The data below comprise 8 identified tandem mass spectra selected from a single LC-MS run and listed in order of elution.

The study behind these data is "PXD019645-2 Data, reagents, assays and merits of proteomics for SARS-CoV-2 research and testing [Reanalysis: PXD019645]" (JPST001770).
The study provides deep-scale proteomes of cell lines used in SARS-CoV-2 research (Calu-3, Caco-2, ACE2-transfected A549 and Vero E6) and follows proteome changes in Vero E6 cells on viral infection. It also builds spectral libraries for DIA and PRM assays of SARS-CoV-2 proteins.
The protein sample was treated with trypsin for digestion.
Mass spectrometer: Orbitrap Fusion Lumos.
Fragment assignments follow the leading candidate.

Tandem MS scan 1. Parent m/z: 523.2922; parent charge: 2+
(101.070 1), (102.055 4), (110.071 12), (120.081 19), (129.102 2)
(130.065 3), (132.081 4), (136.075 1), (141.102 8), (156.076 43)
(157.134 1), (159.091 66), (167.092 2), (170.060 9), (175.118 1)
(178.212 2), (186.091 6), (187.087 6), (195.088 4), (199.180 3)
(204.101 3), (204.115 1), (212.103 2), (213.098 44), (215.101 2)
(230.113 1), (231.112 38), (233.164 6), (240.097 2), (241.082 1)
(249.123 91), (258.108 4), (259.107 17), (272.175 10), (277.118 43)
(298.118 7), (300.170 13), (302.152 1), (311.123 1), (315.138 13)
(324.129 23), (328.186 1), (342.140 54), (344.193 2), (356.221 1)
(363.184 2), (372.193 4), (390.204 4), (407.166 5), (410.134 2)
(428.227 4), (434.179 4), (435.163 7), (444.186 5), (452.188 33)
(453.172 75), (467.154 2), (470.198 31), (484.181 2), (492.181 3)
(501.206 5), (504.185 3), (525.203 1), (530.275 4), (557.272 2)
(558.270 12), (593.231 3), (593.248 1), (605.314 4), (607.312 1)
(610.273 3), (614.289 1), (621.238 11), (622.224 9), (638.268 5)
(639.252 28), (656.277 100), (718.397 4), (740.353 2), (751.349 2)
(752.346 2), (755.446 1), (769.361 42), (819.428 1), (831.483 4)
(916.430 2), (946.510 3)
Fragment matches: 363.184 is y3; 605.314 is y5; 718.397 is y6; 831.483 is y7; 946.510 is y8; 215.101 is b2; 328.186 is b3; 129.102 is y1-H2O; 102.055 is imm. E
Peptide matches: {"VDLIELSEK": "high, 90%"}
Mass error: -0.4 ppm
Backbone bonds with an ion: 5 of 8
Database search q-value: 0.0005
Residues the ladder does not order: E5-L6, S7-K9

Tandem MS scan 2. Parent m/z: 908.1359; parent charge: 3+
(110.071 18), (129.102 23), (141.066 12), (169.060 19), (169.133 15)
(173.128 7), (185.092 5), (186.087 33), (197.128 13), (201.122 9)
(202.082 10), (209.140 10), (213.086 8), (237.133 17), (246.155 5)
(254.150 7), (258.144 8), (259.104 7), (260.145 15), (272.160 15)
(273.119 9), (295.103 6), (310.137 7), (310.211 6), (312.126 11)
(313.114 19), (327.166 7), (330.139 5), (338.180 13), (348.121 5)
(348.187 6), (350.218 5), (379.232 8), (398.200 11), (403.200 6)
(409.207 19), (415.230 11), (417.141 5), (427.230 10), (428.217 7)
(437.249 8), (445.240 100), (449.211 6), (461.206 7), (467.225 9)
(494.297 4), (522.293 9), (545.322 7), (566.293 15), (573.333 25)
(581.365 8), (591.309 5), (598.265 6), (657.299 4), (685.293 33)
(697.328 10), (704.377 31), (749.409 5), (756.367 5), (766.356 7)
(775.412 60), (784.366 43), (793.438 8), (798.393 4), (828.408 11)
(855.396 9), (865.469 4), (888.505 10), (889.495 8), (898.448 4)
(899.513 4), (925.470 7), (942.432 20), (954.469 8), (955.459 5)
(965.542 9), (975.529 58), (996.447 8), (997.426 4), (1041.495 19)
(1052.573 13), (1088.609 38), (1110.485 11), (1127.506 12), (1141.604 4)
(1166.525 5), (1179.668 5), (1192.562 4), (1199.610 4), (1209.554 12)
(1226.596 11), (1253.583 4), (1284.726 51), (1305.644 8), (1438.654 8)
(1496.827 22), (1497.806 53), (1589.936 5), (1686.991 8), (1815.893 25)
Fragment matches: 348.187 is y3; 445.240 is y4; 573.333 is y5; 704.377 is y6; 775.412 is y7; 888.505 is y8; 975.529 is y9; 1088.609 is y10; 1284.726 is y12; 1496.827 is y14; 186.087 is b2; 273.119 is b3; 330.139 is b4; 1127.506 is b11; 1226.596 is b12; 1438.654 is b14; 129.102 is y1-H2O; 427.230 is y4-H2O; 428.217 is y4-NH3; 169.060 is b2-NH3; 312.126 is b4-H2O; 313.114 is b4-NH3; 1110.485 is b11-NH3; 1209.554 is b12-NH3; 1305.644 is b13-H2O; 169.133 is internal VP-CO; 173.128 is internal LS-CO; 185.092 is internal PS; 197.128 is internal VP; 201.122 is internal LS; 202.082 is internal NS; 209.140 is internal HV-CO; 213.086 is internal PD; 237.133 is internal HV; 254.150 is internal SIA-H2O; 258.144 is internal SGL; 259.104 is internal NSG; 260.145 is internal MK; 272.160 is internal SIA; 310.137 is internal PDP; 310.211 is internal PVI; 338.180 is internal SIH; 348.121 is internal SME; 350.218 is internal IHV; 403.200 is internal SIAM; 409.207 is internal VPDP; 437.249 is internal SIHV; 449.211 is internal HVPD; 461.206 is internal LSME; 467.225 is internal ESIH; 522.293 is internal PDPVI; 581.365 is internal PVISIA; 110.071 is imm. H
Peptide matches: {"ANSGLSMESIHVPDPVISIAMKPSNK": "very high, 99%"}
Mass error: +1.1 ppm
Backbone bonds with an ion: 14 of 25
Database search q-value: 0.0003
Residues the ladder does not order: A1-N2, L5-H11, P13-D14, P15-V16, S24-K26

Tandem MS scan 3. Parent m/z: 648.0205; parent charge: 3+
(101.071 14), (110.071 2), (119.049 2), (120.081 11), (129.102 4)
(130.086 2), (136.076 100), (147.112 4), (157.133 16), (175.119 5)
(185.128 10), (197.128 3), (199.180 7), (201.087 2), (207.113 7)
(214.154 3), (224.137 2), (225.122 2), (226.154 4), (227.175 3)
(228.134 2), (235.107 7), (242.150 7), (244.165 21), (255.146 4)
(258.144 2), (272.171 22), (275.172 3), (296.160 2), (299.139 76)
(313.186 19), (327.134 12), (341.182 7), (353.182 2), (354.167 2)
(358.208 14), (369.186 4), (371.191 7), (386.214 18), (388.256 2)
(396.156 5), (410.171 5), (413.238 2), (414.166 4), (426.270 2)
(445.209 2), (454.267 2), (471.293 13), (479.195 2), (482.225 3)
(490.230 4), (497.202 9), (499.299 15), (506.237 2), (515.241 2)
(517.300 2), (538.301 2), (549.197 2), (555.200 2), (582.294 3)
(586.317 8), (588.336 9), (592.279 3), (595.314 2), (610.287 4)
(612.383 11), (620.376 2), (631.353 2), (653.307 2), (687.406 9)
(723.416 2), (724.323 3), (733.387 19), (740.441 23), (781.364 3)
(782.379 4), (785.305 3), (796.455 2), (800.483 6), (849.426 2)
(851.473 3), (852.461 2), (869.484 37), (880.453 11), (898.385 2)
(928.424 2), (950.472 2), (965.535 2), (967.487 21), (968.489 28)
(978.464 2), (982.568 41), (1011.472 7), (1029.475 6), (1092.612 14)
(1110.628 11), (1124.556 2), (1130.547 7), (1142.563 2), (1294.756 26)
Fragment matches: 147.112 is y1; 275.172 is y2; 388.256 is y3; 517.300 is y4; 588.336 is y5; 687.406 is y6; 800.483 is y7; 227.175 is b2; 653.307 is b5; 781.364 is b6; 928.424 is b7; 1029.475 is b8; 515.241 is b8 2+; 1142.563 is b9; 129.102 is y1-H2O; 130.086 is y1-NH3; 258.144 is y2-NH3; 499.299 is y9-NH3 2+; 849.426 is y14-H2O 2+; 1011.472 is b8-H2O; 506.237 is b8-H2O 2+; 1124.556 is b9-H2O; 199.180 is a2; 101.071 is imm. Q; 110.071 is imm. H; 120.081 is imm. F
Peptide matches: {"LLC[Carbamidomethyl]EHQFTIIVAELQK": "high, 90%"}
Mass error: +0.2 ppm
Backbone bonds with an ion: 12 of 15
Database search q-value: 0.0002
Residues the ladder does not order: C3-H5

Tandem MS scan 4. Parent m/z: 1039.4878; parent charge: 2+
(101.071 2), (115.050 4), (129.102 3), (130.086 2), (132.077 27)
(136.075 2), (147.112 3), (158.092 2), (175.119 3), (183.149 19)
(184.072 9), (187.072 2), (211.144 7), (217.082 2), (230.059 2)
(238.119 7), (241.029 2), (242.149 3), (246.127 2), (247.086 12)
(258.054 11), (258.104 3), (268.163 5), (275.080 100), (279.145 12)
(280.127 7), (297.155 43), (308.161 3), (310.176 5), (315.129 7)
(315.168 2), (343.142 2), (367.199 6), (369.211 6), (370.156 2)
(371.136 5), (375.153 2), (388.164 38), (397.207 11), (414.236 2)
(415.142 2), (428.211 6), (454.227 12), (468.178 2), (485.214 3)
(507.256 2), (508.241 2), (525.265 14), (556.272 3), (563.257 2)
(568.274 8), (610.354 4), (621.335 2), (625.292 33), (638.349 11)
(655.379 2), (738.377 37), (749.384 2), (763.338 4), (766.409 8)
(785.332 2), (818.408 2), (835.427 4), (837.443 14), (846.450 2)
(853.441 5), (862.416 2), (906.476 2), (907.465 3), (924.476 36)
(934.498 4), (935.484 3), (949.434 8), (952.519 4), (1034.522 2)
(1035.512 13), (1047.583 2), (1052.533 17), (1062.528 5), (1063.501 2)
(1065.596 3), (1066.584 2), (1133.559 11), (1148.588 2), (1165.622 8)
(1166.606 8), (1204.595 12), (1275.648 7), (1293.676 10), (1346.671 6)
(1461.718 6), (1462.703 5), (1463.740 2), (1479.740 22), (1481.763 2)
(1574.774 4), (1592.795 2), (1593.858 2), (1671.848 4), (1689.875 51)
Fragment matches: 175.119 is y1; 563.257 is y4; 763.338 is y6; 862.416 is y7; 949.434 is y8; 1062.528 is y9; 1133.559 is y10; 1204.595 is y11; 1275.648 is y12; 1346.671 is y13; 1461.718 is y14; 1574.774 is y15; 217.082 is b2; 158.092 is y1-NH3; 415.142 is b4-H2O; 785.332 is b8-H2O
Peptide matches: {"ESSEALDAAAALSVAEC[Carbamidomethyl]VER": "high, 90%"}
Mass error: -1.1 ppm
Backbone bonds with an ion: 13 of 19
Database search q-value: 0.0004
Residues the ladder does not order: E1-S2, S3-A5, A15-E16, C17-E19
Further peaks fit a co-eluting peptide: NC[Carbamidomethyl]IPIGEQLQSVLGNSGYK (2+, m/z 1039.02): 147.112 is y1; 275.080 is b2; 310.176 is y2; 367.199 is y3; 388.164 is b3; 454.227 is y4; 485.214 is b4; 568.274 is y5; 625.292 is y6; 738.377 is y7; 837.443 is y8; 924.476 is y9; 1052.533 is y10; 1165.622 is y11; 1293.676 is y12; 1479.740 is y14; 1689.875 is y16

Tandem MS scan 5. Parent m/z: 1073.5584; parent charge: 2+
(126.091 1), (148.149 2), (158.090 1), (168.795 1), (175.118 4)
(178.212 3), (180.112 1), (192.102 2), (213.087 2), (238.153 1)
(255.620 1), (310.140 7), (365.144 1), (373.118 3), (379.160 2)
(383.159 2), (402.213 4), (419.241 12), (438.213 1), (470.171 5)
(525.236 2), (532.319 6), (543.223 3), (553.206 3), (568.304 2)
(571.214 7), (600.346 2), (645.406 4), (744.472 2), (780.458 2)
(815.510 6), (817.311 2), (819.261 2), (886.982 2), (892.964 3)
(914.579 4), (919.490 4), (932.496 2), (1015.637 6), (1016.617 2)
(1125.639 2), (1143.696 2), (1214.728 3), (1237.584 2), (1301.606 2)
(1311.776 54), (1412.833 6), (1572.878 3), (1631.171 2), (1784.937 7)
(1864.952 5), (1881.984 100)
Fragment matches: 175.118 is y1; 419.241 is y3; 532.319 is y4; 645.406 is y5; 744.472 is y6; 815.510 is y7; 914.579 is y8; 1015.637 is y9; 1143.696 is y10; 1214.728 is y11; 1311.776 is y12; 1412.833 is y13; 1572.878 is y14; 1784.937 is y16; 892.964 is y16 2+; 1881.984 is y17; 158.090 is y1-NH3; 402.213 is y3-NH3; 1864.952 is y17-NH3; 932.496 is y17-H2O 2+; 817.311 is b7-H2O; 213.087 is internal PD; 310.140 is internal PPD; 373.118 is internal PDC[Carbamidomethyl]; 470.171 is internal PPDC[Carbamidomethyl]; 568.304 is internal PAQTVA; 571.214 is internal PPDC[Carbamidomethyl]T
Peptide matches: {"YTPPDC[Carbamidomethyl]TPAQTVAVIIPFR": "very high, 99%"}
Mass error: +4.4 ppm
Backbone bonds with an ion: 15 of 18
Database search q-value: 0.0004
Residues the ladder does not order: Y1-T2, P4-D5, P17-F18

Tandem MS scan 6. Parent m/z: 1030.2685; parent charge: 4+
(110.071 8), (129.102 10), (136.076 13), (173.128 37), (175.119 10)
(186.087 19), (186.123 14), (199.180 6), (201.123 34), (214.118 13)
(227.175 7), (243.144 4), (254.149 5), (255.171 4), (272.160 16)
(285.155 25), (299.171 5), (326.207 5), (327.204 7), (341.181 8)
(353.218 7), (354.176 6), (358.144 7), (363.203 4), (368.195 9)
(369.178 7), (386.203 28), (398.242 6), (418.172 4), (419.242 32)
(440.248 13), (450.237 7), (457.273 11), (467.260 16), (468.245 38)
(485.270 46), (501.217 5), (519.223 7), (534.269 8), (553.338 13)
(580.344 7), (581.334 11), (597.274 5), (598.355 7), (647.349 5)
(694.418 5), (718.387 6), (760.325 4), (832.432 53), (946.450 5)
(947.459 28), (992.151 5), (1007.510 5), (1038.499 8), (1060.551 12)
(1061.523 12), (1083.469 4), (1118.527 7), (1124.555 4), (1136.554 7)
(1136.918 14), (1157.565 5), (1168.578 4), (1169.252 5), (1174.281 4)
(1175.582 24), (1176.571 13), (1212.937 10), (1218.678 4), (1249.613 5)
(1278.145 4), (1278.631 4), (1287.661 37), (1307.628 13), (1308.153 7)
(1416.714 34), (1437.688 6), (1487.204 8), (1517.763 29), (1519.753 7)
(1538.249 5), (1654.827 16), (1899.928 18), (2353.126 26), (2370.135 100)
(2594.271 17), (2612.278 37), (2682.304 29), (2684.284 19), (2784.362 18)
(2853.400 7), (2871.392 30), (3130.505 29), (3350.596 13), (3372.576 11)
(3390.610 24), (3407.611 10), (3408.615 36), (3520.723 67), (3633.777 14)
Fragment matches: 175.119 is y1; 419.242 is y3; 534.269 is y4; 647.349 is y5; 718.387 is y6; 832.432 is y7; 947.459 is y8; 1060.551 is y9; 1287.661 is y11; 1416.714 is y12; 1517.763 is y13; 1654.827 is y14; 1899.928 is y17; 2370.135 is y21; 1249.613 is y22 2+; 2612.278 is y24; 2784.362 is y26; 2871.392 is y27; 3130.505 is y30; 3350.596 is y32; 3407.611 is y33; 3520.723 is y34; 3633.777 is y35; 201.123 is b2; 272.160 is b3; 386.203 is b4; 485.270 is b5; 598.355 is b6; 1157.565 is y10-NH3; 2353.126 is y21-NH3; 1176.571 is y21-H2O 2+; 2594.271 is y24-H2O; 2853.400 is y27-H2O; 3390.610 is y33-NH3; 254.149 is b3-H2O; 368.195 is b4-H2O; 369.178 is b4-NH3; 467.260 is b5-H2O; 468.245 is b5-NH3; 580.344 is b6-H2O; 581.334 is b6-NH3; 694.418 is b7-NH3; 173.128 is a2; 457.273 is a5; 186.087 is internal AN; 186.123 is internal GK; 199.180 is internal IL-CO; 214.118 is internal NV; 227.175 is internal IL; 243.144 is internal GGK; 285.155 is internal ANV; 299.171 is internal LAN; 327.204 is internal NVI; 358.144 is internal PME; 398.242 is internal LANV; 110.071 is imm. H; 136.076 is imm. Y; 3408.615 is y33 isotope
Peptide matches: {"SLANVILGGYGTTSTAGGKPMEISGTHTEINLDNAIDMIR": "very high, 99%"}
Mass error: -0.3 ppm
Backbone bonds with an ion: 26 of 39
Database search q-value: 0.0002
Residues the ladder does not order: S1-L2, G9-Y10, G11-T13, T15-A16, P20-I23, S24-T26, I30-N31, M38-I39

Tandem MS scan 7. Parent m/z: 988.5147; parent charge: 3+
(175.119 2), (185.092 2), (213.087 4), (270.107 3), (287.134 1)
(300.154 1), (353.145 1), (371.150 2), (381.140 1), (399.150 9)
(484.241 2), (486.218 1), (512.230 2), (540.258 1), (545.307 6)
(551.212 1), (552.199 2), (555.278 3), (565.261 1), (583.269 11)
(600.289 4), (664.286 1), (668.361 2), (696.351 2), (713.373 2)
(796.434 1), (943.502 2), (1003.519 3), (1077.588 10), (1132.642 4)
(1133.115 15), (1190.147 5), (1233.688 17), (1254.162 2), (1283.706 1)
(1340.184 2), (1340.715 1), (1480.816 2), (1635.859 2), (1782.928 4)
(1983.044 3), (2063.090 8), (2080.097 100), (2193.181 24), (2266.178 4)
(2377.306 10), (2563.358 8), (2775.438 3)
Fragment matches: 175.119 is y1; 600.289 is y5; 713.373 is y6; 1077.588 is y10; 1233.688 is y11; 1635.859 is y15; 1782.928 is y16; 1983.044 is y18; 2080.097 is y19; 2193.181 is y20; 2377.306 is y22; 2563.358 is y24; 2775.438 is y26; 486.218 is y4-NH3; 583.269 is y5-NH3; 696.351 is y6-NH3; 2063.090 is y19-NH3; 185.092 is internal PS; 213.087 is internal PD; 270.107 is internal PDG; 300.154 is internal GEL; 399.150 is internal PDGE; 512.230 is internal PDGEL
Peptide matches: {"STPDGELALPSIFSLSDRPPAVLPPC[Carbamidomethyl]AR": "high, 90%"}
Mass error: +0.0 ppm
Backbone bonds with an ion: 13 of 27
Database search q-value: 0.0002
Residues the ladder does not order: S1-T2, P3-D4, G5-E6, L7-A8, S11-I12, S14-D17, P19-V22, P24-A27

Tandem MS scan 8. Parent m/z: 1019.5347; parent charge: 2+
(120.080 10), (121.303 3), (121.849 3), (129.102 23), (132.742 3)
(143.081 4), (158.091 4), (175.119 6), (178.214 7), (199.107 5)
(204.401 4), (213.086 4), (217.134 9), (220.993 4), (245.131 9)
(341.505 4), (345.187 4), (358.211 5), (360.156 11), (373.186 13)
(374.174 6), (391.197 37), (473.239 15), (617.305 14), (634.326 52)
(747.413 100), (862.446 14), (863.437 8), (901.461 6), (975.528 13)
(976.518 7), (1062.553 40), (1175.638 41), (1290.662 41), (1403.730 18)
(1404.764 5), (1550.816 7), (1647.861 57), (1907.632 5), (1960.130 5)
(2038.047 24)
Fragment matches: 175.119 is y1; 634.326 is y5; 747.413 is y6; 862.446 is y7; 975.528 is y8; 1062.553 is y9; 1175.638 is y10; 1290.662 is y11; 1403.730 is y12; 1550.816 is y13; 1647.861 is y14; 391.197 is b3; 863.437 is b7; 976.518 is b8; 1404.764 is b12; 158.091 is y1-NH3; 373.186 is b3-H2O; 374.174 is b3-NH3; 617.305 is b5-H2O; 2038.047 is p; 213.086 is internal DP; 358.211 is internal PFL; 360.156 is internal FDP; 473.239 is internal DPFL; 120.080 is imm. F
Peptide matches: {"KFDPFLDLSLDIPSQFR": "very high, 99%"}
Mass error: -1.1 ppm
Backbone bonds with an ion: 11 of 16
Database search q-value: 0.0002
Residues the ladder does not order: K1-D3, P13-F16